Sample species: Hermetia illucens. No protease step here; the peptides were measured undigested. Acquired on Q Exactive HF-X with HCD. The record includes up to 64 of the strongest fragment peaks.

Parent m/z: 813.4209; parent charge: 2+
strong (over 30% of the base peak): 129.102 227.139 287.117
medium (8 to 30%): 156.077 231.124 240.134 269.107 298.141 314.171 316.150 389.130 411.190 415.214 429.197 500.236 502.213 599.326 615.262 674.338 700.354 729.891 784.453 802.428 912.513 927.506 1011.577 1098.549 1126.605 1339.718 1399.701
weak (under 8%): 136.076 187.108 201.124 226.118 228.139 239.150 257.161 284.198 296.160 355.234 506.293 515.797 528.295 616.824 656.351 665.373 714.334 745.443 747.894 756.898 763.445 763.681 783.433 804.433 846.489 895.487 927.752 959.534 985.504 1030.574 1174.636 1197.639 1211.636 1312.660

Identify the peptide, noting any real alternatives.
- [Acetyl]-ALSDADVQKQIKHM - high

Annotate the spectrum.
{"287.117": "y2", "415.214": "y3", "528.295": "y4", "656.351": "y5", "784.453": "y6", "912.513": "y7", "1011.577": "y8", "506.293": "y8++", "1126.605": "y9", "1197.639": "y10", "599.326": "y10++", "1312.660": "y11", "1399.701": "y12", "700.354": "y12++", "756.898": "y13++", "227.139": "b2", "314.171": "b3", "429.197": "b4", "500.236": "b5", "615.262": "b6", "714.334": "b7", "1098.549": "b10", "1211.636": "b11", "1339.718": "b12", "269.107": "y2-H2O", "895.487": "y7-NH3", "747.894": "y13-H2O++", "296.160": "b3-H2O", "411.190": "b4-H2O", "729.891": "b13-H2O++", "201.124": "internal LS", "257.161": "internal QK", "298.141": "internal LSD-H2O", "316.150": "internal LSD", "389.130": "internal SDAD"}

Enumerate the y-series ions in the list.
y2, y3, y4, y5, y6, y7, y8, y9, y10, y11, y12 and y13.

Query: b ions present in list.
b2, b3, b4, b5, b6, b7, b10, b11 and b12.

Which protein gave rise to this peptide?
V-type proton ATPase subunit E (HERILL_LOCUS14423, A0A7R8V4L1), residues 2 to 15.

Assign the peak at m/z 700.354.
Ion y12++ is the peak at m/z 700.354: the last 12 residues (SDADVQKQIKHM), charge 2+.